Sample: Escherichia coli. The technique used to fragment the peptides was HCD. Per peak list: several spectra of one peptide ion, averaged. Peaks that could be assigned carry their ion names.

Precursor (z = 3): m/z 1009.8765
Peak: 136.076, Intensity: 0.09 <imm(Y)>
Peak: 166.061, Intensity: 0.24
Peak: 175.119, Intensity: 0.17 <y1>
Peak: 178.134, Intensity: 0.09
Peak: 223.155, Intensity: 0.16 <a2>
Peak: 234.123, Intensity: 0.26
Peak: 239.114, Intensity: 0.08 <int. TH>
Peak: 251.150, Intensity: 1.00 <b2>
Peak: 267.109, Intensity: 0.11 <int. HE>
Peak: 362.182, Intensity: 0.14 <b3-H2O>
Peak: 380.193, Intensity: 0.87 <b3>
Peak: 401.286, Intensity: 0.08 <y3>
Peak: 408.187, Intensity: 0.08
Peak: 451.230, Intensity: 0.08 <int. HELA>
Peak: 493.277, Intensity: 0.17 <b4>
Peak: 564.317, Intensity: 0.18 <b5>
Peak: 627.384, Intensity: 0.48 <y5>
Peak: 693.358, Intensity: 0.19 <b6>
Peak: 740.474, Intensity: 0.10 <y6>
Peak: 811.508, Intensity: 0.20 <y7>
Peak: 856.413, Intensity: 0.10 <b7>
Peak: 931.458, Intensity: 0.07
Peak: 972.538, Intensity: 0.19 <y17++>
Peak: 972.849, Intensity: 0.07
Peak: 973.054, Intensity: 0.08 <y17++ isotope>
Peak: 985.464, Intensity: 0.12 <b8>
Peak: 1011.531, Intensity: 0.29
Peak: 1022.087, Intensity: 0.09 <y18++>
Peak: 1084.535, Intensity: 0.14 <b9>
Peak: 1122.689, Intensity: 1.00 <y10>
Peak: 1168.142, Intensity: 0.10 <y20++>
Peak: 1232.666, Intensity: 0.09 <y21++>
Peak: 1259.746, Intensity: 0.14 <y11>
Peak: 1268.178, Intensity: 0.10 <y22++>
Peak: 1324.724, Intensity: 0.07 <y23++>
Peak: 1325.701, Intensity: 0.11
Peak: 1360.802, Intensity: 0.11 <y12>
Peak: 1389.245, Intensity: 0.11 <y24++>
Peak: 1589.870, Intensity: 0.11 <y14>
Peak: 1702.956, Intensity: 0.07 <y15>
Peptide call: LHELAEYEVIQLNDTHPTIAIPELLR (confident)
PTMs: none | Elemental formula: C137H219N35O42 | Calculated mass: 3026.6077 Da | Intensity explained: 85% | Bond coverage: 18 of 25